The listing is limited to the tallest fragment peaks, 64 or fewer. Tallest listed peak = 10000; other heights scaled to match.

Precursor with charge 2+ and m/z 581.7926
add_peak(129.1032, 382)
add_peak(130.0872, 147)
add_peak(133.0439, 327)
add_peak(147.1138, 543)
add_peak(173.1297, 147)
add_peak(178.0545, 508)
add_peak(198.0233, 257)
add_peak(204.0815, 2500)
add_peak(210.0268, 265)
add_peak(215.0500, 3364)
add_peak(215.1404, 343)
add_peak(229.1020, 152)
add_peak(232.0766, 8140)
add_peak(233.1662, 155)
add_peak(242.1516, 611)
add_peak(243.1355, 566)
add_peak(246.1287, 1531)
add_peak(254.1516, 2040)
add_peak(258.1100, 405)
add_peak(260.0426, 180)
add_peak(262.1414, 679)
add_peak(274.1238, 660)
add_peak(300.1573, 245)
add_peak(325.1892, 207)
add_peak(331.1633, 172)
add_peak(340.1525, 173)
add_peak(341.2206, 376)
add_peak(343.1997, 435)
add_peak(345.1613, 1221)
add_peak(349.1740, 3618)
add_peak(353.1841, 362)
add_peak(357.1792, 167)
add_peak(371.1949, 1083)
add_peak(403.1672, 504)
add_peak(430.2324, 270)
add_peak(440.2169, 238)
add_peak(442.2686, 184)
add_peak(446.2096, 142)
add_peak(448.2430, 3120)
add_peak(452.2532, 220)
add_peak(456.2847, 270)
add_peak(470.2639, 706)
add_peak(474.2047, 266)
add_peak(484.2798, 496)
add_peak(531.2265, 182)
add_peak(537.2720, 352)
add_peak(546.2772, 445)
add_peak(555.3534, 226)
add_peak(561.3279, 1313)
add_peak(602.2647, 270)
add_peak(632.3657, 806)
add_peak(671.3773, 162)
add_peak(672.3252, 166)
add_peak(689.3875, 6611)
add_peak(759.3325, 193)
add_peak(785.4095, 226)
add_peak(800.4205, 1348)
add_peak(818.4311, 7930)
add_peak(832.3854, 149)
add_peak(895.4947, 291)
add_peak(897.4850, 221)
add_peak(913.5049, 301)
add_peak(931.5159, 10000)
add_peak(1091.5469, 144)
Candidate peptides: {"AC[Carbamidomethyl]LEGAIVSDK": 0.99}
Calculated mass: 1161.5700 Da | Share of listed intensity explained: 83% | Bonds covered: 10 of 10 | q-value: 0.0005 | Source protein: Dissimilatory sulfite reductase (Desulfoviridin), alpha and beta subunits (asrC, Q1Q5M8) | Taxon: Kuenenia stuttgartiensis | Precursor neutral mass: 1161.571 Da | Residues the ladder does not order: none
Fragment ions: y9 (931.5159), b2 (232.0766), y8 (818.4311), y7 (689.3875), y3 (349.1740), y4 (448.2430), a2 (204.0815), C[Carbamidomethyl]L-CO internal (246.1287), y8-H2O (800.4205), y5 (561.3279), b3 (345.1613), LEGA internal (371.1949), y6 (632.3657), y2 (262.1414), C[Carbamidomethyl]L internal (274.1238), GAI internal (242.1516), LE internal (243.1355), y1 (147.1138), C[Carbamidomethyl]LE internal (403.1672), y10^2 (546.2772), EGA internal (258.1100), y1-H2O (129.1032), GAIV internal (341.2206), y10-H2O^2 (537.2720), LE-CO internal (215.1404), imm(C(cam)) (133.0439), y9-H2O (913.5049), y4-H2O (430.2324), b6 (602.2647), b4 (474.2047), LEG internal (300.1573), b5 (531.2265), y3-H2O (331.1633), y7-H2O (671.3773), y1-NH3 (130.0872), y10 (1091.5469), a4 (446.2096)

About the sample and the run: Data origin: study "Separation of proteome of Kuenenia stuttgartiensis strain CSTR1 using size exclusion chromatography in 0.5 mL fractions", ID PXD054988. Sample species: Candidatus Kuenenia stuttgartensis. Cell extract of the anammox bacterium Kuenenia stuttgartiensis strain CSTR1 was separated by size exclusion chromatography into 0.5 mL fractions. Each fraction and the crude extract were analysed by shotgun proteomics to map protein elution profiles. French press lysis, SEC (Superdex 200, 100 mM ammonium bicarbonate), GAPDH internal standard, DTT/IAA, trypsin digestion, C18 desalting, nano-LC-MS/MS on Orbitrap Fusion, 60 min gradient. The sample: run type: fraction series; strain: CSTR1; material: cell extract; extract: size exclusion fraction F17 (0.5 mL); fraction: F17. The digestion used trypsin. Spectra were recorded on Orbitrap Fusion using HCD fragmentation.